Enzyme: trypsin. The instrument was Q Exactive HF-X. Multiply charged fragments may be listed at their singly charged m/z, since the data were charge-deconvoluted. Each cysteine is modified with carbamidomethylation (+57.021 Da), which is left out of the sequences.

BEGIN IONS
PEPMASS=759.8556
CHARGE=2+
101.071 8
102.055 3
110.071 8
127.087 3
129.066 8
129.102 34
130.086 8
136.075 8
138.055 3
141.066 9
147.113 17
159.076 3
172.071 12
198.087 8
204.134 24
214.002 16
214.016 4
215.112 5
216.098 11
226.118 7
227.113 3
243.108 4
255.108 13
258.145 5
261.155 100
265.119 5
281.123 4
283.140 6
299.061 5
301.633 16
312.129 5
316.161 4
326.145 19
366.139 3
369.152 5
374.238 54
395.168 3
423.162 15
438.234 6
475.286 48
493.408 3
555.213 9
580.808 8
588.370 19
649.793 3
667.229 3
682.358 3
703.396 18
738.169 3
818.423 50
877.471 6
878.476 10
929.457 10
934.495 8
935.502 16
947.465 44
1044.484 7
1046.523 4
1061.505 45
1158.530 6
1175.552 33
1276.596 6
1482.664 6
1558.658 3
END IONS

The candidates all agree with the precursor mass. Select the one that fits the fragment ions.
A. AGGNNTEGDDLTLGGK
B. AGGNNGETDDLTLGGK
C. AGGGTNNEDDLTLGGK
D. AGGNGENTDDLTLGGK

Option C.

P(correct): 0.99
Annotation: 101.071 is a2, 102.055 is Imm-E, 129.066 is b2, 129.102 is y1-H2O, 130.086 is y1-NH3, 141.066 is int GT-H2O, 147.113 is y1, 159.076 is int GT, 172.071 is int GGG, 198.087 is int TN-H2O, 204.134 is y2, 215.112 is a4, 216.098 is int TN, 243.108 is b4, 261.155 is y3, 326.145 is b5-H2O, 374.238 is y4, 475.286 is y5, 555.213 is b7-NH3, 588.370 is y6, 703.396 is y7, 818.423 is y8, 929.457 is y9-H2O, 947.465 is y9, 1044.484 is y10-NH3, 1061.505 is y10, 1158.530 is y11-NH3, 1175.552 is y11, 1276.596 is y12